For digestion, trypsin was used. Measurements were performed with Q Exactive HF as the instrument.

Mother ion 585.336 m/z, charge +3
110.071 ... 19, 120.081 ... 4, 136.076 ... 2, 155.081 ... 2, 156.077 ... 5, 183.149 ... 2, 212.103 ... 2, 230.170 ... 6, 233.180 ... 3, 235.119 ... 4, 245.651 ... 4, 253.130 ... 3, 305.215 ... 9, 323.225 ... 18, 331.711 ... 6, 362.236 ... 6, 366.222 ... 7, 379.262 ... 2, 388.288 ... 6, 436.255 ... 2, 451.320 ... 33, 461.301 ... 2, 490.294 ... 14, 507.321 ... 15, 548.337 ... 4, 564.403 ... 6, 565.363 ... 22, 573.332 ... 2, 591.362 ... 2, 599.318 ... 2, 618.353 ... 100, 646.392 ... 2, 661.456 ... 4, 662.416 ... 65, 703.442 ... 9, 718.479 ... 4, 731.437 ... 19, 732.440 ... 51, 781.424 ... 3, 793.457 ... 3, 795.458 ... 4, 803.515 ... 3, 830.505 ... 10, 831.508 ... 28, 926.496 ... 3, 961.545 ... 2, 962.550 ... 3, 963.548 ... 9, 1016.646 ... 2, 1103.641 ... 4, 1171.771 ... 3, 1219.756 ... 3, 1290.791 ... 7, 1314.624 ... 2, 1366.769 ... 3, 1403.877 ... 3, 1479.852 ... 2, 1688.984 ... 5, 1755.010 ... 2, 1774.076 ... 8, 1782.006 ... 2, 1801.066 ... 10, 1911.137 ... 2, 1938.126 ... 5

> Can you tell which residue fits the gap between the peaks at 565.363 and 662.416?
The residue mass of proline (P) is 97.053, which matches the gap of 97.053.

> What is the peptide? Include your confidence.
[TMTpro]-GQQLVMMPNK[TMTpro]
ID confidence: 0.99

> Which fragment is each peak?
- y_1, 451.320
- y_2, 565.363
- y_3, 662.416
- y_3 2+, 331.711
- y_4, 793.457
- b_1, 362.236
- b_2, 490.294
- b_3, 618.353
- b_4, 731.437
- b_5, 830.505
- b_6, 961.545
- y_2-NH3, 548.337
- a_4, 703.442
- internal PN, 212.103
- cleaved tag, 305.215

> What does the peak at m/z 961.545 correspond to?
You are looking at b_6 at m/z 961.545, which corresponds to the first 6 residues (GQQLVM), charge 1+.